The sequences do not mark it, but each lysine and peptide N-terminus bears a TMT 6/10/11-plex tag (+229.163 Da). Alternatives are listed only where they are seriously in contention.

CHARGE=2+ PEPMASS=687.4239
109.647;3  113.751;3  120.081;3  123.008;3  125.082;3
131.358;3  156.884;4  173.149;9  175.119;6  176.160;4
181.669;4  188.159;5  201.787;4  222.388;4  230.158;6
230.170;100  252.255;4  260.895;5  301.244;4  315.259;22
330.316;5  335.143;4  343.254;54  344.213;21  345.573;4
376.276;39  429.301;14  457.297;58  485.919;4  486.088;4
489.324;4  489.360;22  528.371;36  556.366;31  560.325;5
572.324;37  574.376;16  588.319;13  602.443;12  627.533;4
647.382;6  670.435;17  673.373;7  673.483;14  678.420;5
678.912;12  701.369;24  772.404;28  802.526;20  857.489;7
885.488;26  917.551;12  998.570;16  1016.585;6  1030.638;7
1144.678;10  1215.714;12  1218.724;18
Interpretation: NLDEALLK 99%
Elemental formula: C56[13C]8H110N12[15N]2O18; Mass error: +0.1 ppm; Intensity explained: 58%; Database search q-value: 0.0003; Protein: Cellular inhibitor of PP2A (CIP2A, A0A8C0T8Q9); Residues: 405-412; Species: Canis lupus
Peak assignments: 230.170 is cleaved tag | 344.213 is b1 | 376.276 is y1 | 429.301 is a2 | 457.297 is b2 | 489.360 is y2 | 572.324 is b3 | 602.443 is y3 | 673.373 is a4 | 673.483 is y4 | 678.420 is precursor-18(2+) | 678.912 is precursor-17(2+) | 701.369 is b4 | 772.404 is b5 | 802.526 is y5 | 857.489 is a6 | 885.488 is b6 | 917.551 is y6 | 998.570 is b7 | 1030.638 is y7

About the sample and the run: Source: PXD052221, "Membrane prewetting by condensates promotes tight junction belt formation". Sample source (organism): Canis lupus familiaris. Sample conditions: strain: MDCK-II. Protease: trypsin. Recorded on Orbitrap Fusion Lumos.